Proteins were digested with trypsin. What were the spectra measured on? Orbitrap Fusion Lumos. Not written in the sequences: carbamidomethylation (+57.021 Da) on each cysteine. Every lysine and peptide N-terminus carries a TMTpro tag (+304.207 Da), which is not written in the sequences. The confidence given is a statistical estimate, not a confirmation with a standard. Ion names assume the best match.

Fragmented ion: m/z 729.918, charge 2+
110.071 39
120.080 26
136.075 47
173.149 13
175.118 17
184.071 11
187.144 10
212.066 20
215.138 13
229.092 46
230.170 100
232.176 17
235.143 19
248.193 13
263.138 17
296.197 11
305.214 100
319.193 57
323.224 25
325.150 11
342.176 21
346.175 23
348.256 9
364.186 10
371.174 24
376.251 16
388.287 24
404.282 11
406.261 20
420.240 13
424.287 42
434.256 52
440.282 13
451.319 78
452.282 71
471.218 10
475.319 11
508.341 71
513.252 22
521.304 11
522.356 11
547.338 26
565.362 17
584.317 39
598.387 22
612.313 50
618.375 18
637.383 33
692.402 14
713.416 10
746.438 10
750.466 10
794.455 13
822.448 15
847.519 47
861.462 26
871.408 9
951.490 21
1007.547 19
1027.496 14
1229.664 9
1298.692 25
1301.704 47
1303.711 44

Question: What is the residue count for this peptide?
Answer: The peptide has 7 residues.

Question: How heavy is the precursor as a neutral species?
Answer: Result 1457.821 Da; calc: (m/z − 1.00728) × 2.

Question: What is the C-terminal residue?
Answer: Lysine [K].

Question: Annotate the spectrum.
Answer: 305.214: cleaved tag, 451.319: y1, 508.341: y2, 452.282: b1, 612.313: b2, 847.519: y5, 424.287: a1, 584.317: a2, 637.383: y3, 120.080: imm(F), 371.174: CPL internal, 951.490: b5, 1007.547: y6, 822.448: b4, 794.455: a4, 750.466: y4

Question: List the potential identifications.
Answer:
  FCPLEGK (99%)
Apparently also in the isolation window: EIAQDFK/2 at m/z 729.93, with 547.338: b2, 598.387: y2, 618.375: b3, 713.416: y3, 746.438: b4, 861.462: b5